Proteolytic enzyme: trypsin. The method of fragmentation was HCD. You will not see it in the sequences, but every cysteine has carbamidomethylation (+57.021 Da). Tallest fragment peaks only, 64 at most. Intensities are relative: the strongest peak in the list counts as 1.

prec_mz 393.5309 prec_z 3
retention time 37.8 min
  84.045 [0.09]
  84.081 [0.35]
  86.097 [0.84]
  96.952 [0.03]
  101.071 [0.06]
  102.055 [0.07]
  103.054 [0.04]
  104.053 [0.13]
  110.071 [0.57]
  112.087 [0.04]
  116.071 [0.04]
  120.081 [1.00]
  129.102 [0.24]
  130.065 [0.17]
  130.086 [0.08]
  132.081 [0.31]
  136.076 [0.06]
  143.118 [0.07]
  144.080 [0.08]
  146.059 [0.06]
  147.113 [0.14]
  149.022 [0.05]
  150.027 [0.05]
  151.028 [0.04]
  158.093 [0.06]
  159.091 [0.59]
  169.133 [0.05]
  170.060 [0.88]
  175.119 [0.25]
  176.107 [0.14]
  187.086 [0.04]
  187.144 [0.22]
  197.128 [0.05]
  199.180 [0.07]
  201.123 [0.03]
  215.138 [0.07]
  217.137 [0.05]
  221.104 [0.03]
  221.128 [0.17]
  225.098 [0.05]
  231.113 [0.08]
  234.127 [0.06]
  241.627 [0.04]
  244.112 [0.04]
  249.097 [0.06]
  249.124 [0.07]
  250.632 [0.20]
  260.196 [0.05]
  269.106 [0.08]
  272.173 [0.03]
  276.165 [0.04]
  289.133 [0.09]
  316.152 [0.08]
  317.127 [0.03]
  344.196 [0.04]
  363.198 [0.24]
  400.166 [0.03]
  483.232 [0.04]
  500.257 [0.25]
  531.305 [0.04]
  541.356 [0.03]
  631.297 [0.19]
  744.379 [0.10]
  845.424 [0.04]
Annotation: [(175.119, "y1 +R"), (276.165, "y2 +T"), (363.198, "y3 +S"), (500.257, "y4 +H"), (250.632, "y4²⁺"), (631.297, "y5 +M"), (316.152, "y5²⁺"), (744.379, "y6 +L"), (845.424, "y7 +T"), (158.093, "y1-NH3"), (483.232, "y4-NH3"), (241.627, "y4-H2O²⁺"), (187.144, "internal TL-CO"), (197.128, "internal TL-H2O"), (215.138, "internal TL"), (221.128, "internal FT-CO"), (225.098, "internal HS"), (231.113, "internal FT-H2O"), (249.124, "internal FT"), (269.106, "internal MH"), (86.097, "imm L/I"), (104.053, "imm M"), (110.071, "imm H"), (112.087, "imm R-NH3"), (120.081, "imm F"), (159.091, "imm W")]
Peptide: WFTLMHSTR
Conf.: 0.99
Mods: none | Formula: C54H79N15O13S | Monoisotopic mass: 1177.5702 Da | Mass error: +0.5 ppm | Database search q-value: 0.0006 | Precursor neutral mass: 1177.571 Da | Residues the ladder does not order: W1-F2